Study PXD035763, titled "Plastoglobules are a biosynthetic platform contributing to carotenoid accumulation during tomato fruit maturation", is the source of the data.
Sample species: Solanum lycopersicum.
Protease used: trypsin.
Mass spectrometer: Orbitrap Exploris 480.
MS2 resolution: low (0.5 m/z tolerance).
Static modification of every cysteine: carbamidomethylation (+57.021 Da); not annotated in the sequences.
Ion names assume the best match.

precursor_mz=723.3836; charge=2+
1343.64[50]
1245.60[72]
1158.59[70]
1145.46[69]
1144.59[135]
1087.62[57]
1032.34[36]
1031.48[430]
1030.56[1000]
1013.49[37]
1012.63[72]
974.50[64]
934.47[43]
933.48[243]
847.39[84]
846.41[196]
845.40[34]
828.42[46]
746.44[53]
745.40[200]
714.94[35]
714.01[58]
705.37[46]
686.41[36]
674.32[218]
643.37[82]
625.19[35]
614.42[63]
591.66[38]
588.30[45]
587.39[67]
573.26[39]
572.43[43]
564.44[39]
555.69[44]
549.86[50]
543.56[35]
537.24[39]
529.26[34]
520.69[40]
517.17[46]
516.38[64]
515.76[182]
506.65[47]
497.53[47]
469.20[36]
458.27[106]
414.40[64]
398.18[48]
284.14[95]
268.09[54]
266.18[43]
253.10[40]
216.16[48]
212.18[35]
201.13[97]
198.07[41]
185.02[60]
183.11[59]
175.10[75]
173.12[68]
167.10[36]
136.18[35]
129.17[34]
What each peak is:
175.10 → y(1) +R
458.27 → y(4) +LVA
587.39 → y(5) +E
674.32 → y(6) +S
745.40 → y(7) +A
846.41 → y(8) +T
933.48 → y(9) +S
1030.56 → y(10) +P
515.76 → y(10)++
1144.59 → y(11) +N
1245.60 → y(12) +T
201.13 → b(2) +LS
828.42 → y(8)-H2O
183.11 → b(2)-H2O
284.14 → b(3)-H2O
398.18 → b(4)-H2O
173.12 → a(2)
746.44 → y(7) M+1
847.39 → y(8) M+1
934.47 → y(9) M+1
1031.48 → y(10) M+1
1145.46 → y(11) M+1
Candidates, best first:
  LSTNPSTASELVAR (prob. 99%)
Elemental formula: C60H104N18O23
Monoisotopic mass: 1444.7522 Da
Matched intensity: 65%
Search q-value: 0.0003
Observed mass: 1444.753 Da
Order taken from the database: L1-S2, L11-A13